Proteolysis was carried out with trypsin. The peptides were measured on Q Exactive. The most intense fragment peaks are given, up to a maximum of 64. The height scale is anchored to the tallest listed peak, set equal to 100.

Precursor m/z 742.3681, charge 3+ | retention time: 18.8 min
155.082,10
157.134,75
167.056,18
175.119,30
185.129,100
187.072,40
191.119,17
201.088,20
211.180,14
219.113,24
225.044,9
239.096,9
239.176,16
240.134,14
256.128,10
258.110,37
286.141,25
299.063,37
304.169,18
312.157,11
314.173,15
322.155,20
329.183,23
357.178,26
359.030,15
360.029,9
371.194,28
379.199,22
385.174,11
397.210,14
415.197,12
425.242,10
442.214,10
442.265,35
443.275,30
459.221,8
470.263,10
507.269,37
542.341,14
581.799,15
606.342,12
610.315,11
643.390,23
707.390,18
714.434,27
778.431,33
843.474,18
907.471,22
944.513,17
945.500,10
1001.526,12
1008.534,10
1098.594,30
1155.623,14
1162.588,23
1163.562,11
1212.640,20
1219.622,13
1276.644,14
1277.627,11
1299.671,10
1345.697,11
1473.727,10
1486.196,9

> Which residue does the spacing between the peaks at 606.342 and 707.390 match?
The spacing comes out at 101.048. That corresponds to threonine (T), residue mass 101.048.

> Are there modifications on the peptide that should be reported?
Yes, list carbamidomethylation on K20 and oxidation on M21.

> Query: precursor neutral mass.
First m/z − 1.00728, then × 3: 2224.082 Da.

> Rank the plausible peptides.
LAEGVFASSSGGPGTEATVK(cam)M(ox)R
Posterior probability: 0.90

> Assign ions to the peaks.
y1 = 175.119; y2 = 322.155; y3 = 507.269; y4 = 606.342; y5 = 707.390; y6 = 778.431; y7 = 907.471; y8 = 1008.534; y10 = 1162.588; y10 2+ = 581.799; y11 = 1219.622; y11 2+ = 610.315; y12 = 1276.644; b2 = 185.129; b3 = 314.173; b4 = 371.194; b5 = 470.263; y3-CH4SO = 443.275; y4-CH4SO = 542.341; y5-CH4SO = 643.390; y6-CH4SO = 714.434; y7-CH4SO = 843.474; y10-CH4SO = 1098.594; y11-CH4SO = 1155.623; y12-CH4SO = 1212.640; y13-CH4SO = 1299.671; y15-CH4SO = 1473.727; a2 = 157.134; a5 = 442.265; internal PGT = 256.128; internal AEG = 258.110; internal EGV = 286.141; internal GVF = 304.169; internal AEGV = 357.178; internal PGTE = 385.174